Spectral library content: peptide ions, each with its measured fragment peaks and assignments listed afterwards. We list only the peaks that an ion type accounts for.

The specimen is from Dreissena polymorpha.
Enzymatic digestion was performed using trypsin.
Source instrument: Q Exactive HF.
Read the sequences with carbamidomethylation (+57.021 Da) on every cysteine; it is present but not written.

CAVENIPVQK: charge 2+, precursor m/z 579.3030
84.045 2 imm E-H2O
84.081 6 imm K-NH3
86.097 6 imm L/I
101.071 3 imm Q
102.055 4 imm E
129.102 9 y1-H2O
130.086 4 y1-NH3
133.043 21 a1
143.118 4 int AV-CO
147.113 11 y1
169.133 7 int PV-CO
171.113 2 int AV
197.128 8 int PV
201.123 2 int VE-CO
204.080 77 a2
214.064 2 b2-H2O
228.135 2 int NI
229.118 5 int VE
232.075 68 b2
244.091 5 int EN
257.160 11 y2-H2O
258.144 17 y2-NH3
275.171 21 y2
303.148 6 a3
325.188 18 int NIP
331.144 31 b3
343.161 8 int VEN
357.177 2 int ENI
374.239 5 y3
453.281 3 y4-H2O
454.267 2 y4-NH3
456.244 1 int VENI
460.188 3 b4
471.293 100 y4
556.215 2 b5-H2O
570.297 4 parent-H2O²⁺
574.229 3 b5
584.375 6 y5
670.287 2 b6-NH3
687.310 3 b6
698.417 9 y6
809.452 5 y7-H2O
827.460 22 y7
926.531 20 y8
Conf.: 99%